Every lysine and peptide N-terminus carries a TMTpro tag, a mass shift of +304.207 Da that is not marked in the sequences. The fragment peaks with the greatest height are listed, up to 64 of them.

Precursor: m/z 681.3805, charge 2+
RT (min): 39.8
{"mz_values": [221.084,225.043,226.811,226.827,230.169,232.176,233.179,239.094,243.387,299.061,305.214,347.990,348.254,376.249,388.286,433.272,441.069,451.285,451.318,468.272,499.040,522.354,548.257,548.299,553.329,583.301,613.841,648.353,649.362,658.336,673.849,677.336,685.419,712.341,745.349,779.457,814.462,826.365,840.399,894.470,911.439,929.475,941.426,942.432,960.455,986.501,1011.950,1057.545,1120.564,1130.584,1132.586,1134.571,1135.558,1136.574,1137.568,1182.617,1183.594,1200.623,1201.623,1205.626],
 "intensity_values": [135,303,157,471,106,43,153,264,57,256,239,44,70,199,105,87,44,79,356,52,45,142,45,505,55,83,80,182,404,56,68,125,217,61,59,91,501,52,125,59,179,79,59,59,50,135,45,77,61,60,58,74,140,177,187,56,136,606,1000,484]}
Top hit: AGN[Deamidated]EYAK - 99%
Chemical formula: C48[13C]14H98N10[15N]4O19
Theoretical neutral mass: 1360.7484 Da
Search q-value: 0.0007
Observed mass: 1360.746 Da
Residues whose order the peaks leave open: none
Fragment annotation: y1 451.318 | y2 522.354 | y3 685.419 | y4 814.462 | y5 929.475 | y6 986.501 | b1 376.249 | b2 433.272 | b3 548.299 | b4 677.336 | b5 840.399 | b6 911.439 | a1 348.254 | cleaved tag 305.214

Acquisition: The proteins were cleaved with trypsin. Recorded on Orbitrap Fusion Lumos.